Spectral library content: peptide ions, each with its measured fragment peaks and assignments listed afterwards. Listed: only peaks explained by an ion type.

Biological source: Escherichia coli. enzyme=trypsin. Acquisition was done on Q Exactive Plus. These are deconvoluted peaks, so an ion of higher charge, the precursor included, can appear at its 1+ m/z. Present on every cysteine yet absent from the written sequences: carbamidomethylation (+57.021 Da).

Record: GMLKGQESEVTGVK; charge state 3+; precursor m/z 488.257
102.055 ... 227 "immonium E"
129.102 ... 964 "y1-H2O"
130.086 ... 92 "y1-NH3"
147.113 ... 259 "y1"
161.074 ... 827 "a2"
189.069 ... 253 "b2"
246.182 ... 63 "y2"
303.202 ... 173 "y3"
404.250 ... 384 "y4"
503.319 ... 493 "y5"
615.332 ... 86 "b6"
632.360 ... 250 "y6"
719.392 ... 361 "y7"
744.374 ... 71 "b7"
1016.497 ... 77 "y10-NH3"
1033.527 ... 377 "y10"
1161.610 ... 584 "y11"
1256.682 ... 170 "y12-H2O"
1274.697 ... 999 "y12"
ID confidence: very strong, 99%